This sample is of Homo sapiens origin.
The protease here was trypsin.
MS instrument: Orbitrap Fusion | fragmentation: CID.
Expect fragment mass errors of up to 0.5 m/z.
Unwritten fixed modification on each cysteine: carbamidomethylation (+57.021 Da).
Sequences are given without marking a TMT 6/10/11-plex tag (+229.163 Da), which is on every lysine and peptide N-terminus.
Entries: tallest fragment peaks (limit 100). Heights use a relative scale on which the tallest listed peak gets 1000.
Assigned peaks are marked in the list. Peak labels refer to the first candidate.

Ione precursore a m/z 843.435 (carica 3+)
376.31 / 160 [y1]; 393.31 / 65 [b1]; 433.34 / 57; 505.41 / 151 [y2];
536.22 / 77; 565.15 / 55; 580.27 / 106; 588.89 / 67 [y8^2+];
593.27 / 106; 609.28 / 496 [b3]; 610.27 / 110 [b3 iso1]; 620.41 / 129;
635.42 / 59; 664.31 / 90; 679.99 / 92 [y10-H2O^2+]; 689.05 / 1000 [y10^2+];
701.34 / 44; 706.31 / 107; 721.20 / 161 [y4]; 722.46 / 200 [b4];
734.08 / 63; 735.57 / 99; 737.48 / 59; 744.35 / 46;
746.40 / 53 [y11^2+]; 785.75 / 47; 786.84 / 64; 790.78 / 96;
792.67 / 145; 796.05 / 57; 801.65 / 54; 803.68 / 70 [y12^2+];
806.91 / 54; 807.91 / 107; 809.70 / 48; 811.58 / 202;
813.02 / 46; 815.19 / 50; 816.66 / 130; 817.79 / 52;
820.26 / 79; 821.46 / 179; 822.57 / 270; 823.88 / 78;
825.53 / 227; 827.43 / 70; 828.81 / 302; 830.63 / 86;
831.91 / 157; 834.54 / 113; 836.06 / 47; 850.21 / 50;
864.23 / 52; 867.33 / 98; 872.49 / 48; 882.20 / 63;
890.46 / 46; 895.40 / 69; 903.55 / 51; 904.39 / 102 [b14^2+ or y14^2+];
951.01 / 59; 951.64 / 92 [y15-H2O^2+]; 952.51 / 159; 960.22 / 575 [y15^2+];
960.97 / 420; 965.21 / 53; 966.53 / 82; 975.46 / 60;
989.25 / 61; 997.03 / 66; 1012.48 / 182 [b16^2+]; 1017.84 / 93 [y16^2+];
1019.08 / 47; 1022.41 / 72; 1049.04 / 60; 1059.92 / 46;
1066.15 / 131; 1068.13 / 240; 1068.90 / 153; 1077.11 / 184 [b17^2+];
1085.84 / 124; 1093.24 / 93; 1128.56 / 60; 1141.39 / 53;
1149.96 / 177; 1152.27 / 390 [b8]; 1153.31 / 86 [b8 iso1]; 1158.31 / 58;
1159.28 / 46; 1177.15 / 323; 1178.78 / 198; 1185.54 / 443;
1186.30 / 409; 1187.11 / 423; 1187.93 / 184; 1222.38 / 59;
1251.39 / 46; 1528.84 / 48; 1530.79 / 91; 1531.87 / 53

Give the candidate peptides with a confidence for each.
YTDLNSNDVTGLRESEEK
Estimated probability: 99%